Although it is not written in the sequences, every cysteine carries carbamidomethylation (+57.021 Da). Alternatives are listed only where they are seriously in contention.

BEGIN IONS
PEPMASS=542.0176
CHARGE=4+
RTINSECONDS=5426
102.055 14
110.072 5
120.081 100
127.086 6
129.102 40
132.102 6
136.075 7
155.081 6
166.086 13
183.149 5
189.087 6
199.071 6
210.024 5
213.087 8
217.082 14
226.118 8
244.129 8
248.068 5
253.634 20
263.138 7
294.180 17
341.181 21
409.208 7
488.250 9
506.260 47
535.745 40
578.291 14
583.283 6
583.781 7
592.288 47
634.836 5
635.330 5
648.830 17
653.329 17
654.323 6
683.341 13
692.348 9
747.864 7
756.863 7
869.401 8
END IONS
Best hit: GPTKDRANDDLLSEFPDKF
Estimated probability: 99%
Next best: none found
Chemical formula: C95H145N25O33; Calculated monoisotopic mass: 2164.0437 Da; Error: -1.1 ppm; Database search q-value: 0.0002
Peak annotations: 102.055 [imm. E], 120.081 [imm. F], 127.086 [a2], 155.081 [b2], 166.086 [y1], 189.087 [SE-CO internal], 199.071 [SE-H2O internal], 213.087 [PD internal], 217.082 [SE internal], 244.129 [KD internal], 253.634 [y4++], 294.180 [y2], 341.181 [PDK internal], 409.208 [y3], 488.250 [y4-H2O], 506.260 [y4], 535.745 [b10++], 583.283 [b11-H2O++], 583.781 [b11-H2O++ M+1], 592.288 [b11++], 648.830 [b12++], 653.329 [y5], 683.341 [b13-H2O++], 692.348 [b13++], 747.864 [b14-H2O++], 756.863 [b14++], 869.401 [y7]

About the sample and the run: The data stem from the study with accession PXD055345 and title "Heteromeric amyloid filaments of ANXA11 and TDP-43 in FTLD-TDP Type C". Sample: Homo sapiens. Digestion protease: chymotrypsin. The mass spectrometer used was Q Exactive Plus, with HCD as the fragmentation method.